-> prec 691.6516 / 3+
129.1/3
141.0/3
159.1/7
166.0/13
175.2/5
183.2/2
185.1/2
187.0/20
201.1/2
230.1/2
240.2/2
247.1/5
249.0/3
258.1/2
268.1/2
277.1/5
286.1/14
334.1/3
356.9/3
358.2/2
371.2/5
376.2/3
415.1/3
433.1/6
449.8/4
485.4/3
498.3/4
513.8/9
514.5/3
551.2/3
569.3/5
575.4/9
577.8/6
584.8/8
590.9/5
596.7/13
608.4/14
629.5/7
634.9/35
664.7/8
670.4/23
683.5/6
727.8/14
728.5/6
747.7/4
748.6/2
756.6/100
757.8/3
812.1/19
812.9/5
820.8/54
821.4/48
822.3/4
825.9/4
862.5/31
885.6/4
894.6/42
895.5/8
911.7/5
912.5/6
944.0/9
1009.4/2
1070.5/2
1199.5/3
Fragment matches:
175.2: y1 +R
371.2: y3 +PV
449.8: y8^2+
513.8: y10^2+ +GA
577.8: y11^2+ +Q
634.9: y12^2+ +N
727.8: y14^2+ +AD
756.6: y15^2+ +G
820.8: y16^2+ +E
894.6: y17^2+ +M(+15.99)
596.7: y17^3+
944.0: y18^2+ +V
187.0: b2 +GE
286.1: b3 +V
433.1: b4 +M(+15.99)
812.1: y16-H2O^2+
268.1: b3-H2O
415.1: b4-H2O
159.1: a2
258.1: a3
Candidate: GEVM(+15.99)EGADNQGAGEQGRPVR [confident]
Molecular formula: C81H133N29O33S; Theoretical neutral mass: 2071.9341 Da; Precursor error: -0.6 ppm; Intensity explained: 56%; Bond coverage: 11 of 19; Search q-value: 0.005; Protein's organism: Homo sapiens

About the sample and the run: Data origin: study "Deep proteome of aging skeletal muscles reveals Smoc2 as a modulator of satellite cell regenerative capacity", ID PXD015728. This one is from Homo sapiens. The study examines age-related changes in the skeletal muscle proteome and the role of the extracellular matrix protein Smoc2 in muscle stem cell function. Digestion of the proteins employed trypsin. MS/MS acquired on Orbitrap Fusion Lumos. Fragments were measured at unit resolution, so match them within 0.5 m/z.